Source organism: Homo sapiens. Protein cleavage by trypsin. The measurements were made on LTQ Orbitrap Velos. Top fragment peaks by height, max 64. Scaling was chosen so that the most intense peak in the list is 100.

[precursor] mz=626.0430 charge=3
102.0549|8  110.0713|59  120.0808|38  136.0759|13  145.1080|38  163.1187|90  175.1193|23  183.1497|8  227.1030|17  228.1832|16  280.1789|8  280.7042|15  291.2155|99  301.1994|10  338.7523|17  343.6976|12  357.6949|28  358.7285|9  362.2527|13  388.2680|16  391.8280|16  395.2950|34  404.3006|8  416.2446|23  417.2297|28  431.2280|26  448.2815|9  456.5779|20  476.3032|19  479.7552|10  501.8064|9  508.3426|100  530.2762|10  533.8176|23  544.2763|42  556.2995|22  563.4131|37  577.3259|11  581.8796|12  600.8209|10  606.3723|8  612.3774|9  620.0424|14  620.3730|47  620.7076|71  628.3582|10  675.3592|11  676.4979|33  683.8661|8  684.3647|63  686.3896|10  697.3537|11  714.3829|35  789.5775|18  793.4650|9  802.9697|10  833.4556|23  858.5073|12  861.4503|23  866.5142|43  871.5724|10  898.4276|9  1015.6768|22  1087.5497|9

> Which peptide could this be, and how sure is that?
- [iTRAQ4plex]-FREHFPEILK[iTRAQ4plex]K[iTRAQ4plex]: 0.99

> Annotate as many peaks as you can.
102.05 imm E
110.07 imm H
120.08 imm F
145.11 tag ion
227.10 int. PE
291.22 y1
338.75 y3++
357.69 b4++
395.30 y4++
431.23 b5++
448.28 b2
479.76 b6++
508.34 y6++
544.28 b7++
563.41 y2
577.33 b3
581.88 y7++
600.82 b8++
620.04 precursor-H2O+++
620.37 precursor-NH3+++
620.71 precursor-NH3+++ isotope
676.50 y3
686.39 a4
697.35 b4-NH3
714.38 b4
789.58 y4
793.47 b10++
833.46 a5
861.45 b5
1015.68 y6
1087.55 b7

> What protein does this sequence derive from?
Melanoma-associated antigen B2 (MAGEB2, O15479), residues 145 to 155.

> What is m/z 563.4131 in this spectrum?
m/z 563.4131 is assigned as y2, that is, the last 2 residues (KK), charge 1+.

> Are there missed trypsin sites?
Missed sites: 2, after R2 and K10.

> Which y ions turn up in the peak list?
y1, y2, y3, y4, y6 and y7.